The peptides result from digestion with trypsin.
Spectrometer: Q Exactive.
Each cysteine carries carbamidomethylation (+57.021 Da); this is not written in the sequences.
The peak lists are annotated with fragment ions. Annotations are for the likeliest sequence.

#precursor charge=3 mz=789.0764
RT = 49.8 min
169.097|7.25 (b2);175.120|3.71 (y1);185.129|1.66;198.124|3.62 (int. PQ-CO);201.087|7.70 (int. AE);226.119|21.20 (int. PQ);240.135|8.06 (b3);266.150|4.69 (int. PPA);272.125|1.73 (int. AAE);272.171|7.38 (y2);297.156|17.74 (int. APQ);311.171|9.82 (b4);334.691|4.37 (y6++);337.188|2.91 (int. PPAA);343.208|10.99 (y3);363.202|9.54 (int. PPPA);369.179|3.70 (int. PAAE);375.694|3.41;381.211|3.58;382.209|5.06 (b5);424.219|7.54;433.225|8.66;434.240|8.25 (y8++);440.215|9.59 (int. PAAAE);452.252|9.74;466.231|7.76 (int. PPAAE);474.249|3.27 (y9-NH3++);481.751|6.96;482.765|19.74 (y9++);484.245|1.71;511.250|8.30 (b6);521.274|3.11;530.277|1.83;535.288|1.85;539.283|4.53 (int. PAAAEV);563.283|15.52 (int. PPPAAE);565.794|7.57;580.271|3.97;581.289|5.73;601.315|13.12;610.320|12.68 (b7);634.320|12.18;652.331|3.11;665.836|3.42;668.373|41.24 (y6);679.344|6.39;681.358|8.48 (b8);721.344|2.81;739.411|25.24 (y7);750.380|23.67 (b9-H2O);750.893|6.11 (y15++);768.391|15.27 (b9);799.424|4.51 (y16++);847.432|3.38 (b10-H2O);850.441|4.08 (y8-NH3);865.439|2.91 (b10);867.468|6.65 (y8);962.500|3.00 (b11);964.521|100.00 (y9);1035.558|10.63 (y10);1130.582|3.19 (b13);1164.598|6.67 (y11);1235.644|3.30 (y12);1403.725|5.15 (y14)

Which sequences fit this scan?
APAAAEVASPPPAAEAPQAPVEAPR
ID confidence: 0.95

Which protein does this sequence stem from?
Translation initiation factor IF-2 (infB, Q1DAM6), residues 172 to 196.